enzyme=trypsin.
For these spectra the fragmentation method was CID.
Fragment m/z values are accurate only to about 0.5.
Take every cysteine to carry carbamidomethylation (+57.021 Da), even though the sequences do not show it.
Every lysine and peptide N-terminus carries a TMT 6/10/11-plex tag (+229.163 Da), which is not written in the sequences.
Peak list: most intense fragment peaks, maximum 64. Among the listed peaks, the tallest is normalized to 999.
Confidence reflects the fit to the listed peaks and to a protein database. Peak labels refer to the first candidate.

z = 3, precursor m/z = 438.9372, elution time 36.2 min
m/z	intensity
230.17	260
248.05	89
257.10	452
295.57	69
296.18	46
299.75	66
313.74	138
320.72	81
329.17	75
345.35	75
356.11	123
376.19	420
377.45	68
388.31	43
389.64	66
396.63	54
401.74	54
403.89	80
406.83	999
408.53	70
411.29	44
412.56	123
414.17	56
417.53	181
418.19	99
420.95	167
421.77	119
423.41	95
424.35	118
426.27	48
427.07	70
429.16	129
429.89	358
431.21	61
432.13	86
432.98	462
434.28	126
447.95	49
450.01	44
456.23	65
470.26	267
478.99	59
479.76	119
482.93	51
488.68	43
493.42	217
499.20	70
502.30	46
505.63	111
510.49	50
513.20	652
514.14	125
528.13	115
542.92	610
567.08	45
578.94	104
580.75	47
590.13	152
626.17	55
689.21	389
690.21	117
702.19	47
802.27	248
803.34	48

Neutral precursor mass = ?
The m/z less the proton mass (1.00728), all multiplied by 3, is 1313.790 Da.

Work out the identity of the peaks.
y1 376.19; y2 513.20; y2 2+ 257.10; y3 626.17; y3 2+ 313.74; b3 590.13; b4 689.21; b5 802.27; b6 2+ 470.26; precursor-H2O 3+ 432.98; y2 iso1 514.14; b4 iso1 690.21; b5 iso1 803.34

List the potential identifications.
{"SICVIHK": 0.90}

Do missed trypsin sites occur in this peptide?
It has none.